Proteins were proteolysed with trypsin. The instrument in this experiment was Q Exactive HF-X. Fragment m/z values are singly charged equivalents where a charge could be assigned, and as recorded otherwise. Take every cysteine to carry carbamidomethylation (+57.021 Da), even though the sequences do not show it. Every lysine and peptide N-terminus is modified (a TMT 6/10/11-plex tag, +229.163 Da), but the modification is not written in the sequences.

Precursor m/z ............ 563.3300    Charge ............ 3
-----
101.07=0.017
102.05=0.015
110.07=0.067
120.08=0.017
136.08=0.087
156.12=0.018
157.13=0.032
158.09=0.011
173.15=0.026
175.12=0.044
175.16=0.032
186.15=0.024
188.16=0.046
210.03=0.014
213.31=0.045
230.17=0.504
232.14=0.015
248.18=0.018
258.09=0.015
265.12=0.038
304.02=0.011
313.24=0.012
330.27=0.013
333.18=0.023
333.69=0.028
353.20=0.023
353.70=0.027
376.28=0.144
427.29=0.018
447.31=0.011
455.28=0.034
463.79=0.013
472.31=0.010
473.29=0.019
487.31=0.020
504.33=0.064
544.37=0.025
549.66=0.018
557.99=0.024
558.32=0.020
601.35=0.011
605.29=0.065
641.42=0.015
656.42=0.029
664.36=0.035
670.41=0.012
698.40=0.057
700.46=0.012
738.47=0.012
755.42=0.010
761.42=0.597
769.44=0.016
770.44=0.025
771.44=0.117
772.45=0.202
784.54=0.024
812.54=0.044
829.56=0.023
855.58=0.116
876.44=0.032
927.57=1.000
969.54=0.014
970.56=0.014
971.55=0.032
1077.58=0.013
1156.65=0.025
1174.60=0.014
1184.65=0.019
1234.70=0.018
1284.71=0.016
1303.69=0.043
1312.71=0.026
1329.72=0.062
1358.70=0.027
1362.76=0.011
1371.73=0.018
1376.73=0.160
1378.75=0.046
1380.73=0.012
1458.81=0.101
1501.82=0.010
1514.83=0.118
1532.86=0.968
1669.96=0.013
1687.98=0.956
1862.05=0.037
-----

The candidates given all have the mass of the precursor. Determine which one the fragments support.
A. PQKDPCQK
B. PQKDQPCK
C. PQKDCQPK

It is A, PQKDPCQK. b and y ions matched to peaks: 10 for A, 7 for B and 7 for C.

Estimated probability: 0.99
Peaks accounted for: 376.28 y1, 504.33 y2, 664.36 y3, 761.42 y4, 876.44 y5, 455.28 b2, 812.54 b3, 927.57 b4, 1184.65 b6, 1312.71 b7, 487.31 y2-NH3, 427.29 a2, 784.54 a3, 1156.65 a6, 1284.71 a7, 1687.98 prec, 601.35 internal QKD, 698.40 internal QKDP, 101.07 Q immonium, 230.17 intact tag